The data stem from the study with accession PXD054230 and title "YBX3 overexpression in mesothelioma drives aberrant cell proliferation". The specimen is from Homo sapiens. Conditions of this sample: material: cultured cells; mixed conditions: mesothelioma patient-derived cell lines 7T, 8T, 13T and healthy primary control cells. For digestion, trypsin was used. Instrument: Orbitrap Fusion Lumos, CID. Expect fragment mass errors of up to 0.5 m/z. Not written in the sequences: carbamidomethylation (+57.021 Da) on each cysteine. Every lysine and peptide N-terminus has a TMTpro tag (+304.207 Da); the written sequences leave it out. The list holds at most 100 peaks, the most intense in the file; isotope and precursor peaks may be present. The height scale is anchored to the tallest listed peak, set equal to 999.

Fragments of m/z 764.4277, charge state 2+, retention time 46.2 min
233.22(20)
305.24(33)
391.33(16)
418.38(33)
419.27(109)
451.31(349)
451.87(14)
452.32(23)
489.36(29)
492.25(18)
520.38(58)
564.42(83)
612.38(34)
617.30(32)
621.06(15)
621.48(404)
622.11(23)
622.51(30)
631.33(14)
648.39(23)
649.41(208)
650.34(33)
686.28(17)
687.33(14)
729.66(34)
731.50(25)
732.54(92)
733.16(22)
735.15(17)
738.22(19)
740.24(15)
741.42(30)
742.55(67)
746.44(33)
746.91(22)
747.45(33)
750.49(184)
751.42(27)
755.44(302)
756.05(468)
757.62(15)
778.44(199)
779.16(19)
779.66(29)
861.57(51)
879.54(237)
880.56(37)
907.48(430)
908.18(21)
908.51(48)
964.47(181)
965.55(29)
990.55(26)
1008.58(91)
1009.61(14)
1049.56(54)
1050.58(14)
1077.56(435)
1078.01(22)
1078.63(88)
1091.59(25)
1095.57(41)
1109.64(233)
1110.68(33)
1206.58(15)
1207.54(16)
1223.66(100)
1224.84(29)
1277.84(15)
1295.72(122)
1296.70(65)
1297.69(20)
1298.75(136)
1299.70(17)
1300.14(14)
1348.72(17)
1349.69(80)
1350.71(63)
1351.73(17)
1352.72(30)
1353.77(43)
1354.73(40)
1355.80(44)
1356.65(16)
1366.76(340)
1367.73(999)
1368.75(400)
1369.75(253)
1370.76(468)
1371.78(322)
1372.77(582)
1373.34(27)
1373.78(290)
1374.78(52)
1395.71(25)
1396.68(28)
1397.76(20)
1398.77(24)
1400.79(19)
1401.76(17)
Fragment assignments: 451.31 = y1; 564.42 = y2; 621.48 = y3; 750.49 = y4; 879.54 = y5; 1008.58 = y6; 1109.64 = y7; 419.27 = b1; 520.38 = b2; 649.41 = b3; 778.44 = b4; 907.48 = b5; 964.47 = b6; 1077.56 = b7; 732.54 = y4-H2O; 861.57 = y5-H2O; 990.55 = y6-H2O; 1091.59 = y7-H2O; 391.33 = a1; 1049.56 = a7; 755.44 = parent-H2O^2; 650.34 = b3+i; 751.42 = y4+i; 880.56 = y5+i; 965.55 = b6+i; 1009.61 = y6+i; 1110.68 = y7+i
Leading candidate: NTEEEGLK
Probability: 99%
Alternatives: none
PTMs: only the fixed ones | Mass error: -1.9 ppm | Backbone bonds with an ion: 7 of 7 | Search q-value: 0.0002 | Taxon: Homo sapiens